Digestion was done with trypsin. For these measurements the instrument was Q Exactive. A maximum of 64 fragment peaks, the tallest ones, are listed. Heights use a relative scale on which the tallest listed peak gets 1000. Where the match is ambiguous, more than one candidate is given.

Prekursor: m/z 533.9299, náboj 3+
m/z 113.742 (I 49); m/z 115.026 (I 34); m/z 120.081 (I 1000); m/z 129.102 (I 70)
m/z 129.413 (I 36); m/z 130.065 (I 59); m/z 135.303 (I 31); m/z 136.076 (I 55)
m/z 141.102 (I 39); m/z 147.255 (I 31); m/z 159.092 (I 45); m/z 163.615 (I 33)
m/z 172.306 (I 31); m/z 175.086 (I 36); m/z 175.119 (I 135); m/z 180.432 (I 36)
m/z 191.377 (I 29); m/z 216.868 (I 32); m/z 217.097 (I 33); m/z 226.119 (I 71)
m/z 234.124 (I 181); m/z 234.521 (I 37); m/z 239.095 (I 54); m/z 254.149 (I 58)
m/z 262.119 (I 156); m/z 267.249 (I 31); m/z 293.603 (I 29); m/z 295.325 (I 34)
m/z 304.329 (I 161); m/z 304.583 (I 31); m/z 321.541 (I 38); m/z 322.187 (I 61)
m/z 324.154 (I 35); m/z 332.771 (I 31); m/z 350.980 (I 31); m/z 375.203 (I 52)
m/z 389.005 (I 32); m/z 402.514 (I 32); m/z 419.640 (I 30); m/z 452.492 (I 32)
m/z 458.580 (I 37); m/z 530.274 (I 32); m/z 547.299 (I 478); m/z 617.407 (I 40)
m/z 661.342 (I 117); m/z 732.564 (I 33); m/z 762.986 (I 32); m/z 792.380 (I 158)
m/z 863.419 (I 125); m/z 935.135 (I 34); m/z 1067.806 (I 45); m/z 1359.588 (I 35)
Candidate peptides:
* NFLNTFAMNPQFR | near certain
Mods: none
Chemical formula: C73H106N20O19S
Calculated monoisotopic mass: 1598.7664 Da
Error: +0.9 ppm
Matched intensity: 61%
Backbone bonds with an ion: 8 of 12
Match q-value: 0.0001
Precursor neutral mass: 1598.768 Da
Order not shown by the fragments: N1-F2, N4-F6, P10-Q11
Marked peaks: immonium F = 120.081, y1 = 175.119, internal PQ = 226.119, a2 = 234.124, b2 = 262.119, y2 = 322.187, b3 = 375.203, y4-17 = 530.274, y4 = 547.299, y5 = 661.342, y6 = 792.380, y7 = 863.419